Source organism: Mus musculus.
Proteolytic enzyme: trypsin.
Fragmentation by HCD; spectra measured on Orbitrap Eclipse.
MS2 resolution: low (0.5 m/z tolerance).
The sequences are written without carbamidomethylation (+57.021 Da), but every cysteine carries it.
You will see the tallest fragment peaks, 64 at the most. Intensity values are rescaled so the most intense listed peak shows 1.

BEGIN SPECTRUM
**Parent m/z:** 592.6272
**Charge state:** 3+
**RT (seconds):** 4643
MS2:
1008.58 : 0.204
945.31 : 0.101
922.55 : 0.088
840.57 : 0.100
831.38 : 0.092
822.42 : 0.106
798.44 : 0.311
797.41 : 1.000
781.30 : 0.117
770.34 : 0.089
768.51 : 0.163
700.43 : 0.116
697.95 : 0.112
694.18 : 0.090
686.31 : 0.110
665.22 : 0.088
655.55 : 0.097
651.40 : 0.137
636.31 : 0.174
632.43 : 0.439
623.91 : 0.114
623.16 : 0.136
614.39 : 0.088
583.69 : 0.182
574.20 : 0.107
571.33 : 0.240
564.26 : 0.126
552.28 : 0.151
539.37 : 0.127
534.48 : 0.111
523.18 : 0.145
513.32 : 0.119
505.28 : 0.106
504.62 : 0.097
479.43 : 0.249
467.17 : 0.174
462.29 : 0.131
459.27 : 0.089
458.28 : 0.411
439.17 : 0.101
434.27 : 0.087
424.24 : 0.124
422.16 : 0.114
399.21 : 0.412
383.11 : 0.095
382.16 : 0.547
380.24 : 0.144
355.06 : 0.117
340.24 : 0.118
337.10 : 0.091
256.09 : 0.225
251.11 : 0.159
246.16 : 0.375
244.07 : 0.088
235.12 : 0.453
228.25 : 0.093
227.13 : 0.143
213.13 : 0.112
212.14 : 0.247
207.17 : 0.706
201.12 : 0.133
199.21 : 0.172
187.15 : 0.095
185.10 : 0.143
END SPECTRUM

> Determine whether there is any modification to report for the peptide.
No.

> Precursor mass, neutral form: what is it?
1774.860 Da. Working: subtract the proton mass 1.00728 from the m/z, then multiply by 3.

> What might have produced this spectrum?
1) AYFMPASPNPELPDVK, probability 99%

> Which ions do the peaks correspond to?
a2 207.17; b2 235.12; y2 246.16; b3 382.16; b3 13C 383.11; y7 2+ 399.21; b8-H2O 2+ 424.24; y4 458.28; y4 13C 459.27; y5 571.33; y12 2+ 632.43; y13 2+ 697.95; y6 700.43; y7 797.41; y7 13C 798.44; y9 1008.58

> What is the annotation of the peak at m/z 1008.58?
m/z 1008.58 is due to y9, that is, the last 9 residues (PNPELPDVK), charge 1+.